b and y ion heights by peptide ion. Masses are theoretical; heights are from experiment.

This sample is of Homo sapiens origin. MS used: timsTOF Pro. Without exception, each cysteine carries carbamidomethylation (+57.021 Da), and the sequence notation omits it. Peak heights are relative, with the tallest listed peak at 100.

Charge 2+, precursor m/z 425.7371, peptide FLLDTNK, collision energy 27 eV
261.156	78	y2
362.203	98	y3
477.230	77	y4
590.314	60	y5
590.318	50	b5
703.398	100	y6

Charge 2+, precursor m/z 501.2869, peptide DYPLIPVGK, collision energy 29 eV
204.134	74	y2
279.098	59	b2
303.203	63	y3
400.255	77	y4
513.340	69	y5
626.424	91	y6
723.476	100	y7
855.461	35	b8

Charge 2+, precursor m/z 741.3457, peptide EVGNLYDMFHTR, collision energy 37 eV
276.167	41	y2
413.226	35	y3
513.267	27	b5
560.294	42	y4
691.334	38	y5
791.357	22	b7
806.361	100	y6
969.425	44	y7
1082.509	38	y8
1253.573	30	y10
1352.642	23	y11

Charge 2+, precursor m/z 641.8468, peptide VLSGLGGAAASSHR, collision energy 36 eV
357.213	46	b4
399.210	40	y3
486.242	29	y4
557.279	50	y5
584.340	40	b7
628.316	57	y6
699.353	56	y7
756.375	48	y8
797.452	29	b10
813.396	100	y9
926.480	45	y10
983.502	70	y11
1070.534	23	y12

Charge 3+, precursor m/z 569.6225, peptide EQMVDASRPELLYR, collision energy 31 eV
451.266	39	y3
517.293	80	y8(2+)
552.812	88	y9(2+)
572.259	29	b10(2+)
610.325	51	y10(2+)
659.859	100	y11(2+)
725.380	75	y12(2+)
789.409	72	y13(2+)
790.446	32	y6

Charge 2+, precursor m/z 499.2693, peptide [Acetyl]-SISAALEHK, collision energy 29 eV
243.134	90	b2
284.172	52	y2
330.166	72	b3
401.203	78	b4
413.214	48	y3
472.240	49	b5
585.324	100	b6
668.373	78	y6
851.426	66	b8

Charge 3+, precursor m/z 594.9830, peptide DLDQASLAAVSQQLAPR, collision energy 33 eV
343.209	49	y3
344.145	31	b3
456.293	44	y4
543.241	67	b5
584.352	64	y5
630.273	78	b6
712.410	27	y6
799.442	100	y7
814.394	36	b8
885.431	6	b9
898.510	30	y8
969.548	28	y9
1040.585	56	y10
1327.649	30	b13

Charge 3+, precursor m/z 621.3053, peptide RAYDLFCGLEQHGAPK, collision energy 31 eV
372.224	44	y4
391.209	10	b3
468.749	70	y9(2+)
506.236	56	b4
509.283	32	y5
548.766	100	b9(2+)
619.320	22	b5
637.342	57	y6
766.384	69	y7
766.388	69	b6
774.357	51	b13(2+)
809.875	42	b14(2+)
853.404	39	y15(2+)
858.402	28	b15(2+)
879.468	35	y8
936.490	34	y9
983.440	34	b8
1096.524	22	b9

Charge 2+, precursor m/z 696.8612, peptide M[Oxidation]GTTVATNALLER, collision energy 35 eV
304.162	31	y2
407.159	100	b4
577.265	61	b6
601.367	81	y5
816.457	25	y7
887.495	41	y8
1087.611	56	y10
1089.561	25	b11

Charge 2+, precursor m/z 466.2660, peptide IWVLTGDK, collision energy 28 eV
262.140	29	y2
300.171	48	b2
319.161	48	y3
420.209	30	y4
533.293	94	y5
632.361	100	y6
818.441	51	y7

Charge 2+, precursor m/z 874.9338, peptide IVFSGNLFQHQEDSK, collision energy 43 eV
349.172	79	y3
606.273	76	y5
618.325	100	b6
731.409	85	b7
743.332	77	y6
871.390	49	y7
1018.459	48	y8
1131.543	54	y9
1271.653	48	b11
1302.607	84	y11
1389.639	19	y12
1536.708	71	y13

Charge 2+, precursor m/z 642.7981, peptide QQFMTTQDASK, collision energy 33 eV
234.145	34	y2
257.124	32	b2
404.193	22	b3
420.209	22	y4
535.233	55	b4
548.267	25	y5
649.315	66	y6
750.363	100	y7
865.387	26	b7
881.403	18	y8
1028.472	38	y9
1156.530	14	y10

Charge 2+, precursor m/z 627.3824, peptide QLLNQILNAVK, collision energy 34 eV
246.181	47	y2
355.234	100	b3
431.261	40	y4
469.277	50	b4
544.345	49	y5
597.336	37	b5
657.429	40	y6
785.488	30	y7
823.504	20	b7
899.531	31	y8
1012.615	43	y9

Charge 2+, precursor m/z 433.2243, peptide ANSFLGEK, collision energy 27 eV
333.177	43	y3
446.261	51	y4
593.329	43	y5
680.361	100	y6
794.404	34	y7